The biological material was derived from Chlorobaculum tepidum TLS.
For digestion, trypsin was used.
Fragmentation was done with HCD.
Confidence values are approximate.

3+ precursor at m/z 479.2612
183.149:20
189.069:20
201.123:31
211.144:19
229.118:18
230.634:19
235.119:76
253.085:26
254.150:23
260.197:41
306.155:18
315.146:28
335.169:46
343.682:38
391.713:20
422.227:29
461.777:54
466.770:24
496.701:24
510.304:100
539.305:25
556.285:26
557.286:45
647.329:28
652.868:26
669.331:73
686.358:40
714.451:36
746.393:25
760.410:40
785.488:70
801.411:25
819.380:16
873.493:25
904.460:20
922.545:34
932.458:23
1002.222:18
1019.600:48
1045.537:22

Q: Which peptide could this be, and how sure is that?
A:
#1 MGDIPHANGGLLLK (almost certain, 99%)

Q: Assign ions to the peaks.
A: 260.197 = y2 | 714.451 = y7 | 785.488 = y8 | 922.545 = y9 | 461.777 = y9(2+) | 1019.600 = y10 | 510.304 = y10(2+) | 652.868 = y13(2+) | 189.069 = b2 | 306.155 = PHA internal

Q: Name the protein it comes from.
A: Probable phosphoketolase (CT1524, Q8KCA0), residues 359 to 372.